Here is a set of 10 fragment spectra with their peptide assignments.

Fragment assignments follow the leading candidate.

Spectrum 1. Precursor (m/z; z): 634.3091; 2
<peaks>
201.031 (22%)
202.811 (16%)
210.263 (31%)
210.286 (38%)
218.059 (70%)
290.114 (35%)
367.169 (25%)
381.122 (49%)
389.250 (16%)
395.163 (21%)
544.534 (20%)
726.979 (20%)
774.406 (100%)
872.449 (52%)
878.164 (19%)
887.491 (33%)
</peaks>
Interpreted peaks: 218.059 (b2); 381.122 (b3); 774.406 (y7); 887.491 (y8)
Sequence: GC(cam)YIGQETIAR (90%)
Modified residues: carbamidomethylation on C2
Monoisotopic mass: 1266.6027 Da
Explained intensity: 44%
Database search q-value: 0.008
Measured neutral mass: 1266.604 Da

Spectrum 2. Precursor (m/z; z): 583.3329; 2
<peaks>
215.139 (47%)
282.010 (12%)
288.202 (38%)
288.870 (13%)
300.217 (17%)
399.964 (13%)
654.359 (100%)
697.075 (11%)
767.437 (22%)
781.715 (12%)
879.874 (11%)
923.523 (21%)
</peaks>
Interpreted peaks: 215.139 (a2); 288.202 (y2); 654.359 (y6); 767.437 (y7); 923.523 (y9)
Sequence: EIGVLPPGDIR (90%)
Modified residues: none
Monoisotopic mass: 1164.6503 Da
Explained intensity: 72%
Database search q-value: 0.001
Measured neutral mass: 1164.651 Da

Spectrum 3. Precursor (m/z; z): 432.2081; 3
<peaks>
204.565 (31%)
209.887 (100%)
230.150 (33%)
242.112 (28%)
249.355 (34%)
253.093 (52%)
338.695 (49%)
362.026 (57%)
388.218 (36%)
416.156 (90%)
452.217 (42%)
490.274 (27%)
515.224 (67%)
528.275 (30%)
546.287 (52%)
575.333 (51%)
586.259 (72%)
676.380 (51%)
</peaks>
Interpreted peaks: 230.150 (y2-CH4SO); 388.218 (y4-CH4SO); 416.156 (b3); 452.217 (y4); 515.224 (b4); 546.287 (y6-CH4SO); 586.259 (b5)
Sequence: YDHVAVGTGTM(ox)K (90%)
Modified residues: oxidation on M11
Monoisotopic mass: 1293.6023 Da
Explained intensity: 43%
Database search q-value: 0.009
Measured neutral mass: 1293.602 Da

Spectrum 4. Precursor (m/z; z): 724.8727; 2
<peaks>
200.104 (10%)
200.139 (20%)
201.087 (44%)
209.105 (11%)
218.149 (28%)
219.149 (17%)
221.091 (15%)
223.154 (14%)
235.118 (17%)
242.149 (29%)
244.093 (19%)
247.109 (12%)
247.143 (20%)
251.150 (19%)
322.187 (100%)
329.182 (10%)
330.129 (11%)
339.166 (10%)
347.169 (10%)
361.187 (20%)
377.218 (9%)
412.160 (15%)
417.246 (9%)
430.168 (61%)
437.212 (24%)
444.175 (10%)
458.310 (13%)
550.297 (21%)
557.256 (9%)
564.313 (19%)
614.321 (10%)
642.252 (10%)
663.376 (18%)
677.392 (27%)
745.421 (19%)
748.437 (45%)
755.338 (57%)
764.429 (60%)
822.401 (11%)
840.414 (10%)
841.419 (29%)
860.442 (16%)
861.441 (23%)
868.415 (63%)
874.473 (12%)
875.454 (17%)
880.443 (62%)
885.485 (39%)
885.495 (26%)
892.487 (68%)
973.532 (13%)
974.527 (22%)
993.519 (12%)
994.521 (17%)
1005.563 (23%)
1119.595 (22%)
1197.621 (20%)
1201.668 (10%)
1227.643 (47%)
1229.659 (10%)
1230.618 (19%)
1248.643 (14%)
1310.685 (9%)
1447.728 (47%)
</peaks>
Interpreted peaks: 201.087 (b2); 322.187 (y2); 330.129 (b3); 437.212 (y3); 444.175 (b4); 550.297 (y4); 557.256 (b5); 663.376 (y5); 764.429 (y6); 874.473 (y7-H2O); 875.454 (y7-NH3); 892.487 (y7); 994.521 (b9-H2O); 1005.563 (y8); 1119.595 (y9); 1248.643 (y10)
Sequence: AEENLQTLLDFR (99%)
Modified residues: none
Monoisotopic mass: 1447.7307 Da
Explained intensity: 31%
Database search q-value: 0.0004
Measured neutral mass: 1447.731 Da

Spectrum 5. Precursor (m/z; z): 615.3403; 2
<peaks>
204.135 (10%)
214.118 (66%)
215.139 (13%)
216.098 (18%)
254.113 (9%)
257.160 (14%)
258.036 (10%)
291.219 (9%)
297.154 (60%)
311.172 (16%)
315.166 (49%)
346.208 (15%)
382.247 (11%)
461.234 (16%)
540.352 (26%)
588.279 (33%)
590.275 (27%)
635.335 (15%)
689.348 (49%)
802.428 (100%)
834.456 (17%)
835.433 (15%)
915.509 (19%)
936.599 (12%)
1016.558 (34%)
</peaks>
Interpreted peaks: 214.118 (b2); 215.139 (TI internal); 216.098 (NT internal); 257.160 (y2-H2O); 297.154 (b3-H2O); 315.166 (b3); 346.208 (y3); 461.234 (y4); 590.275 (y5); 689.348 (y6); 802.428 (y7); 915.509 (y8); 1016.558 (y9)
Sequence: VNTILVEDAQK (99%)
Modified residues: none
Monoisotopic mass: 1228.6663 Da
Explained intensity: 72%
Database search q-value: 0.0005
Measured neutral mass: 1228.666 Da

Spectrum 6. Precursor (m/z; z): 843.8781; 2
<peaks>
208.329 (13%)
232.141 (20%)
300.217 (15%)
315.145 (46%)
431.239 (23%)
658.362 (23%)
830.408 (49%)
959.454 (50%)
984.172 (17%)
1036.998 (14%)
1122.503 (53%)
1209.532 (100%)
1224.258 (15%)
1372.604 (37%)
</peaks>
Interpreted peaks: 232.141 (y2); 315.145 (b3); 431.239 (y4); 658.362 (y6); 830.408 (y8); 959.454 (y9); 1122.503 (y10); 1209.532 (y11); 1372.604 (y12)
Sequence: GAWYSYEGDNIAQGR (99%)
Modified residues: none
Monoisotopic mass: 1685.7434 Da
Explained intensity: 84%
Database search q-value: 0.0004
Measured neutral mass: 1685.742 Da

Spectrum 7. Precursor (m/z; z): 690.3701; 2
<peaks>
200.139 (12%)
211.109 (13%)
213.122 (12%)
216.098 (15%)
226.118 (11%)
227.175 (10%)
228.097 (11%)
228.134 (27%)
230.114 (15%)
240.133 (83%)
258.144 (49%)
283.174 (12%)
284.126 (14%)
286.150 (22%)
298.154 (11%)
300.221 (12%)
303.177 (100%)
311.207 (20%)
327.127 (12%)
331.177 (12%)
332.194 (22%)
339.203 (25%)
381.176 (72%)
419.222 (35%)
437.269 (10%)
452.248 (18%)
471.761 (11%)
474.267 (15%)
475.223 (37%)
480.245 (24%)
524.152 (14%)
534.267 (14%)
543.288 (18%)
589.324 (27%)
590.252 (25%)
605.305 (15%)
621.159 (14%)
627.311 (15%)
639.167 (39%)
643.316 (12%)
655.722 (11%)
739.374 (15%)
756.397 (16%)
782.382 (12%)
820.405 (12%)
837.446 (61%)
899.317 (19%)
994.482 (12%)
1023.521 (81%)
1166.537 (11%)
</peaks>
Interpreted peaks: 216.098 (SGA internal); 240.133 (b3-H2O); 258.144 (b3); 332.194 (y4); 339.203 (b4-H2O); 419.222 (y5); 534.267 (TVWF internal); 543.288 (b5); 589.324 (y7); 820.405 (y9-NH3); 837.446 (y9); 1023.521 (y10)
Sequence: GVTVWFTGLSGAGK (90%)
Modified residues: none
Monoisotopic mass: 1378.7245 Da
Explained intensity: 37%
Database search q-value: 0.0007
Measured neutral mass: 1378.726 Da

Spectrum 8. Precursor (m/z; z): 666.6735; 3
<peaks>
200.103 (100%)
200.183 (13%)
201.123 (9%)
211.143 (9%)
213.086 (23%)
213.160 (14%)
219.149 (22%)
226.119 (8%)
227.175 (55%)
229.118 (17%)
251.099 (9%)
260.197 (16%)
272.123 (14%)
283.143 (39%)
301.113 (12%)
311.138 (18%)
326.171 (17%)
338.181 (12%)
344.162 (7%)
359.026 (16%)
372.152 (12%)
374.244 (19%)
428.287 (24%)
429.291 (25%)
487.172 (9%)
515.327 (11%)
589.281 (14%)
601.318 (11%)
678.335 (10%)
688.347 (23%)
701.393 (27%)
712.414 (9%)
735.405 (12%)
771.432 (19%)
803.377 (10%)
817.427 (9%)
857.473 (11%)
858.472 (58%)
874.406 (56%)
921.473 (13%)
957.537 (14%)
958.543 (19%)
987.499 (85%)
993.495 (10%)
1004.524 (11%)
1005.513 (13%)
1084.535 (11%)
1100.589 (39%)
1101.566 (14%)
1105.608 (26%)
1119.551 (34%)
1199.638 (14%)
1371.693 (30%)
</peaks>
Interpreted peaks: 200.103 (b2); 272.123 (GDV internal); 301.113 (QGD internal); 338.181 (y2); 372.152 (DAQG internal); 589.281 (y4); 688.347 (y5); 803.377 (y6); 874.406 (y7); 987.499 (y8); 993.495 (b10-H2O); 1100.589 (y9); 1199.638 (y10); 1371.693 (y12)
Sequence: AQLDAQGDVILADVNHYR (99%)
Modified residues: none
Monoisotopic mass: 1996.9967 Da
Explained intensity: 38%
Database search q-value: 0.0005
Measured neutral mass: 1996.999 Da

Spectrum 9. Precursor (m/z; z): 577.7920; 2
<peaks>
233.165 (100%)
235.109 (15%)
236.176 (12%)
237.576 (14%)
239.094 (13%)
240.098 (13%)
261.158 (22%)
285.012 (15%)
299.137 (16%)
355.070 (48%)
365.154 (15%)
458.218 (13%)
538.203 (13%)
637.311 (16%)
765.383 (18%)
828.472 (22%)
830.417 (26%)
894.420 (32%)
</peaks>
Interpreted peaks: 233.165 (a2); 261.158 (b2); 637.311 (y5); 765.383 (y6); 894.420 (y7)
Sequence: LFEQTM(ox)LEK (90%)
Modified residues: oxidation on M6
Monoisotopic mass: 1153.5689 Da
Explained intensity: 44%
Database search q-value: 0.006
Measured neutral mass: 1153.569 Da

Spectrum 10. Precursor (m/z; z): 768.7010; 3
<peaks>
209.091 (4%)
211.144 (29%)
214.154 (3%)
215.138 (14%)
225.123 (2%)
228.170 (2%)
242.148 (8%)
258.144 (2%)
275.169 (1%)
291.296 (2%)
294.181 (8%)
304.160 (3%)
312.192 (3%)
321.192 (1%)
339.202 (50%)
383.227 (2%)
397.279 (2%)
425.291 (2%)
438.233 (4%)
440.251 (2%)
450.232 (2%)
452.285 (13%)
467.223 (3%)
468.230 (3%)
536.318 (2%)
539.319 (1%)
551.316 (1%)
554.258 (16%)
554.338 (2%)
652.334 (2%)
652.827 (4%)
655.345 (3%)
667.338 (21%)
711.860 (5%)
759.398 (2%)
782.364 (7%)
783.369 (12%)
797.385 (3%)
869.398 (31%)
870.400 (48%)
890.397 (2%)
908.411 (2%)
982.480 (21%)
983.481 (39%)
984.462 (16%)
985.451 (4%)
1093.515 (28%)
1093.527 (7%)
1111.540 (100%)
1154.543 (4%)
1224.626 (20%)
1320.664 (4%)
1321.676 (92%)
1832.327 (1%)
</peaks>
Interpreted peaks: 215.138 (a2); 225.123 (b2-H2O); 258.144 (y2-NH3); 275.169 (y2); 438.233 (y3); 551.316 (y4); 890.397 (b7-H2O); 908.411 (b7); 1154.543 (y10); 1320.664 (b11)
Sequence: EINM(ox)KEFIEGLGC(cam)SELYQK (90%)
Modified residues: oxidation on M4 and carbamidomethylation on C13
Monoisotopic mass: 2303.0814 Da
Explained intensity: 6%
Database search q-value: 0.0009
Measured neutral mass: 2303.081 Da

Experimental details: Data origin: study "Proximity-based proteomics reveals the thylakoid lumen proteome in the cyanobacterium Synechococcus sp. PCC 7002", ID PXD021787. Organisms in this study: Synechococcus sp. and Picosynechococcus sp. PCC 7002. Proteins were proteolysed with trypsin. Acquisition instrument: Q Exactive HF-X. The peak lists were processed by MaxQuant, which moves fragments of known charge to their 1+ m/z.